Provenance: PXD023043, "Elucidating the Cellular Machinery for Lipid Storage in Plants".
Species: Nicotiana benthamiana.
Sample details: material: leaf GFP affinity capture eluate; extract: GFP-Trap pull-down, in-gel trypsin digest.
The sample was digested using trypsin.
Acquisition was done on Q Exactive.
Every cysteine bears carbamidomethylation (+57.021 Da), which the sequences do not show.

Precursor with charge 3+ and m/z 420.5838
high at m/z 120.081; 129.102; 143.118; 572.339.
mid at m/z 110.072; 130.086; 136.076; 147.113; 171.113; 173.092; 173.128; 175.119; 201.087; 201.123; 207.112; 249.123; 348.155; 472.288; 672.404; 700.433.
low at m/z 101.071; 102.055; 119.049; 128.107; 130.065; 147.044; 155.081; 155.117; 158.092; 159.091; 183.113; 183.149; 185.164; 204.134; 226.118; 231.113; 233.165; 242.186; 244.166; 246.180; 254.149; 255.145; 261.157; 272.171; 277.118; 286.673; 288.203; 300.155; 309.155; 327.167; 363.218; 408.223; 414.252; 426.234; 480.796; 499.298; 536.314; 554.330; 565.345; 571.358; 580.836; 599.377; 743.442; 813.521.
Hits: {"VAEFLKPGATVK": "high"}
Monoisotopic mass: 1258.7285 Da; Share of listed intensity explained: 66%; Neutral mass: 1258.730 Da
What each peak is: 102.055 immonium E, 120.081 immonium F, 129.102 y1-H2O, 130.086 y1-NH3, 143.118 a2, 147.113 y1, 155.081 int. PG, 171.113 b2, 173.092 int. AT, 201.087 int. AE, 201.123 y4-NH3²⁺, 226.118 int. PGA, 233.165 int. FL-CO, 242.186 int. LK, 246.180 y2, 249.123 int. EF-CO, 261.157 int. FL, 277.118 int. EF, 286.673 y6²⁺, 300.155 b3, 327.167 int. PGAT, 348.155 int. AEF, 426.234 int. PGATV, 472.288 y9-NH3²⁺, 480.796 y9²⁺, 536.314 y10-H2O²⁺, 554.330 y6-H2O, 572.339 y6, 580.836 y11²⁺, 700.433 y7, 813.521 y8